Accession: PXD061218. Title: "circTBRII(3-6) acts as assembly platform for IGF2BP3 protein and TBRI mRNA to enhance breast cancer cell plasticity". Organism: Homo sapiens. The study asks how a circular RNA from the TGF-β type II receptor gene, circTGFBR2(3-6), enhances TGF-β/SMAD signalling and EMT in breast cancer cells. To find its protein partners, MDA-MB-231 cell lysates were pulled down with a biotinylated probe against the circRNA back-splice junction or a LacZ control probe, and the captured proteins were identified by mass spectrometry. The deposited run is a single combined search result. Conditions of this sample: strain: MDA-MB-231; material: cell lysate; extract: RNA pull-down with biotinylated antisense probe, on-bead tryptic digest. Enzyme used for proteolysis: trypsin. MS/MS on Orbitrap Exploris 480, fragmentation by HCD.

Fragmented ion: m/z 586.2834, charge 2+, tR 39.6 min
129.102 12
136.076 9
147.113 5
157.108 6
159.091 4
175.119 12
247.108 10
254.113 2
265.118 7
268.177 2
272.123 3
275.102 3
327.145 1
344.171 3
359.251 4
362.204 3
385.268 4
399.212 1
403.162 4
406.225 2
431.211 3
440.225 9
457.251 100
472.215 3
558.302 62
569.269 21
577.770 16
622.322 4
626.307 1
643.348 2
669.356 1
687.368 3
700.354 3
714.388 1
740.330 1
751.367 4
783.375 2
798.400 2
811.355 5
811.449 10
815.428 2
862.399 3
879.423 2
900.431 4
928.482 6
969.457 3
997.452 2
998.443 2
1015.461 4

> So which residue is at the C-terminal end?
Arginine, R.

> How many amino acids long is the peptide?
It has 11 residues.

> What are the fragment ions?
175.12 -> y1 | 700.35 -> y7 | 900.43 -> y9 | 1015.46 -> y10 | 472.22 -> b4 | 265.12 -> b5++ | 740.33 -> b8 | 811.36 -> b9 | 997.45 -> b10 | 157.11 -> y1-H2O | 344.17 -> y2-NH3 | 626.31 -> y6-NH3 | 998.44 -> y10-NH3 | 783.38 -> a9 | 969.46 -> a10 | 577.77 -> precursor-NH3++ | 159.09 -> immonium W

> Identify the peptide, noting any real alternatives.
RDAEGGPGAWR
Confidence: 0.99